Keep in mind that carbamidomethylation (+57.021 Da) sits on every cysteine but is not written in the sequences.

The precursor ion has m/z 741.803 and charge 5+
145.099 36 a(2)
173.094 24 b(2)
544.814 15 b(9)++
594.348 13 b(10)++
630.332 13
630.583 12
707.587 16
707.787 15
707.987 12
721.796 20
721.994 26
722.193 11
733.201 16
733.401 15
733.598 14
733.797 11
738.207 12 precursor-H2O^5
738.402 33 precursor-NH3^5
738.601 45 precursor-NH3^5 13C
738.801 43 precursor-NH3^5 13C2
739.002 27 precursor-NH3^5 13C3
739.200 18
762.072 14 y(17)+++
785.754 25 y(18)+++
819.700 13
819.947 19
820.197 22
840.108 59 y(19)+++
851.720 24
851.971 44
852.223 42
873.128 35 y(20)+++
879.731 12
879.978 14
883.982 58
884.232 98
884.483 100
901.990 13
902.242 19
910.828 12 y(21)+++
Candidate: TAEKERLFLVYAKQWWREYLQIRPSHNSR
Probability correct: 60%
Observed mass: 3703.979 Da

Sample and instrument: Biological source: Homo sapiens. Proteins were cut into peptides with trypsin. The spectra were recorded with HCD fragmentation.